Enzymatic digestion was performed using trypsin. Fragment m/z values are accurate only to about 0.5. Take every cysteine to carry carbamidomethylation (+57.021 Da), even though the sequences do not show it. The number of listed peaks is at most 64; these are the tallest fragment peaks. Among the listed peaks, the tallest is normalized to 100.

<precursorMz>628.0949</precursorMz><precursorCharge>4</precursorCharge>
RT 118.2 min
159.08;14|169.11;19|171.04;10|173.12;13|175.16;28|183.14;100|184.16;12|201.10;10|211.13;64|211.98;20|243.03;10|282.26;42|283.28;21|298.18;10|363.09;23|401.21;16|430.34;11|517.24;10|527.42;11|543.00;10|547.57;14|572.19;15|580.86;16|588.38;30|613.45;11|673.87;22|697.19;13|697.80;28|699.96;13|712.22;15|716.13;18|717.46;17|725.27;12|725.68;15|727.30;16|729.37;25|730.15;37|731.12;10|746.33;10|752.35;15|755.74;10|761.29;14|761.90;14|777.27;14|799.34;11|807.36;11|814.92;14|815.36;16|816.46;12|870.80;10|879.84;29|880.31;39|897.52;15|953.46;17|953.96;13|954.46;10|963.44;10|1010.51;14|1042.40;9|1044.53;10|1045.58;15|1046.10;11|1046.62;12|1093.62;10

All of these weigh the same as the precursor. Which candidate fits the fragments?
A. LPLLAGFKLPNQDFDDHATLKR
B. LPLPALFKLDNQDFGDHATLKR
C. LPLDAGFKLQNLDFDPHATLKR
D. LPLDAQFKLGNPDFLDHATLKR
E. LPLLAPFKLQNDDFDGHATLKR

(B)
Matches among the b and y ions: 13 for A, 20 for B, 11 for C, 11 for D and 18 for E.

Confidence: almost certain, 99%
Ions assigned: 183.14 = a2+, 211.13 = b2+, 880.31 = b8+ or y8-NH3+, 588.38 = y5+, 879.84 = y15++, 175.16 = y1+, 815.36 = y14++, 752.35 = b7+, 897.52 = y8+, 517.24 = y4+, 1044.53 = y9+, 1093.62 = y19++